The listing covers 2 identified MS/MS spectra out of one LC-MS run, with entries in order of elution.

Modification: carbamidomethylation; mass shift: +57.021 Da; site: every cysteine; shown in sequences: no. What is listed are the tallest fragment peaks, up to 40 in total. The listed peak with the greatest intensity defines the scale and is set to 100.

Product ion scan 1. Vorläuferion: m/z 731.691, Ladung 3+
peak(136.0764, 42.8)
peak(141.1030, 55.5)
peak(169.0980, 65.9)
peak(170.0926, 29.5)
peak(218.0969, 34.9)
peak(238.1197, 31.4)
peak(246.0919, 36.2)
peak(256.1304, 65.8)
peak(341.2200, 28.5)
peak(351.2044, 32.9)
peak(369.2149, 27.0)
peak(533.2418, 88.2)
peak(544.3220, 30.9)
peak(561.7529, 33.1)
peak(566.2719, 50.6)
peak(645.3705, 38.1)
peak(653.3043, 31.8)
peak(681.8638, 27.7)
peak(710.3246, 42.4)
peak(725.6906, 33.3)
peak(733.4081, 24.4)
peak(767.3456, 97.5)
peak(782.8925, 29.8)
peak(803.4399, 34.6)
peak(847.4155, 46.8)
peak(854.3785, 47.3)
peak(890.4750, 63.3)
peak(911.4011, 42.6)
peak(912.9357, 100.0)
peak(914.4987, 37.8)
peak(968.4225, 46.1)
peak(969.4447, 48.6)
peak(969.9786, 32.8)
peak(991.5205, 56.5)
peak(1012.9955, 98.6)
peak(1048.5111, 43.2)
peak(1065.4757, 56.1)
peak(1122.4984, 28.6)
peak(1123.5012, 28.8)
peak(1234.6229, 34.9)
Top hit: PASIMESDKGWTSASTSGKPR
Reliability: 99%
Calculated mass: 2192.0532 Da
Share of listed intensity explained: 52%
Taxon: Homo sapiens
Precursor neutral mass: 2192.051 Da
What each peak is: 912.9357 -> y17++ | 1012.9955 -> y19++ | 169.0980 -> b2 | 256.1304 -> b3 | 890.4750 -> y9 | 991.5205 -> y10 | 141.1030 -> a2 | 847.4155 -> y16++ | 1048.5111 -> y20++ | 645.3705 -> y6 | 1234.6229 -> y12 | 803.4399 -> y8 | 725.6906 -> parent-H2O+++ | 351.2044 -> b4-H2O | 238.1197 -> b3-H2O | 544.3220 -> y5 | 782.8925 -> y15++ | 341.2200 -> a4 | 681.8638 -> y13++ | 369.2149 -> b4

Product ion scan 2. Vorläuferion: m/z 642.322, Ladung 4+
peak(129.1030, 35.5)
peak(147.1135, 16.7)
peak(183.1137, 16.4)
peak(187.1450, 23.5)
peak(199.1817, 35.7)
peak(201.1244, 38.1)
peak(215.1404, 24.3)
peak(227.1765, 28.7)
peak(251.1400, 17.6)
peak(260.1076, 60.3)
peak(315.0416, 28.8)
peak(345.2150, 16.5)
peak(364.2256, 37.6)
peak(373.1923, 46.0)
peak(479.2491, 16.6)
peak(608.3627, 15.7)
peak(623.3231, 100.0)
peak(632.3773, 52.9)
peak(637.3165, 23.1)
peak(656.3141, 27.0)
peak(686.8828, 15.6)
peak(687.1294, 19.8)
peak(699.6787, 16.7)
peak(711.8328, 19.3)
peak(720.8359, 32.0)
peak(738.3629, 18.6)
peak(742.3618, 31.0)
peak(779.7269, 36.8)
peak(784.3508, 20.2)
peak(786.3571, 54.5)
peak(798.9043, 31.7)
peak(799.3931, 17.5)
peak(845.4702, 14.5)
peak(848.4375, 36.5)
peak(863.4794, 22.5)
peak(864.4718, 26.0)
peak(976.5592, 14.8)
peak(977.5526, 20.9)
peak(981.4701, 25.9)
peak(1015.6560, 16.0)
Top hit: EVLQRPASIMESDKGWTSASTSGK with an M+1 precursor
Reliability: 90%
Calculated mass: 2564.2541 Da
Share of listed intensity explained: 37%
Taxon: Homo sapiens
Precursor neutral mass: 2565.259 Da (M+1 peak)
What each peak is: 786.3571 -> y15++ | 201.1244 -> a2 | 779.7269 -> y22+++ | 129.1030 -> y1-H2O | 720.8359 -> y14++ | 656.3141 -> y13++ | 864.4718 -> b8-NH3 | 981.4701 -> y10 | 637.3165 -> y7 | 863.4794 -> b8-H2O | 977.5526 -> b9-NH3 | 711.8328 -> y14-H2O++ | 738.3629 -> y8 | 147.1135 -> y1 | 479.2491 -> y5 | 976.5592 -> b9-H2O

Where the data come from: Origin (species): Homo sapiens. Digest: trypsin. Fragmented using HCD.